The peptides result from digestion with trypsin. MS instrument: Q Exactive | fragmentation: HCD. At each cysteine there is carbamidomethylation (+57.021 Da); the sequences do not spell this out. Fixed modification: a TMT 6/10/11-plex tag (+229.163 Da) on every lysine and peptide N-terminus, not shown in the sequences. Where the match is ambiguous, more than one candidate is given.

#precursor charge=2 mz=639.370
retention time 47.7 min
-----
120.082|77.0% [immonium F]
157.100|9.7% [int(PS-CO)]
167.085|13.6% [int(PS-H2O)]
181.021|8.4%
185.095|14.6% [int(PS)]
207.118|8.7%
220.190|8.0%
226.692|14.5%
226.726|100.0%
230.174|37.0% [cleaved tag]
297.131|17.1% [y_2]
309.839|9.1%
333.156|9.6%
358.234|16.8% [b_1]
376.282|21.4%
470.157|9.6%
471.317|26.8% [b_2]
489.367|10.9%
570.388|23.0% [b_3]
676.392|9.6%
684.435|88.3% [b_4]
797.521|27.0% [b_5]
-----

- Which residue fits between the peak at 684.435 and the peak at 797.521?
  The separation is 113.086, consistent with leucine or isoleucine (L/I) at residue mass 113.084.

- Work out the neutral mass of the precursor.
  The expression (m/z − 1.00728) × 2 evaluates to 1276.725 Da.

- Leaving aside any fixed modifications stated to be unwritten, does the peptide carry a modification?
  None.

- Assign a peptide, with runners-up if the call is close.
  QLVNIPSFM, probability 0.99

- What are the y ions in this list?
  y2.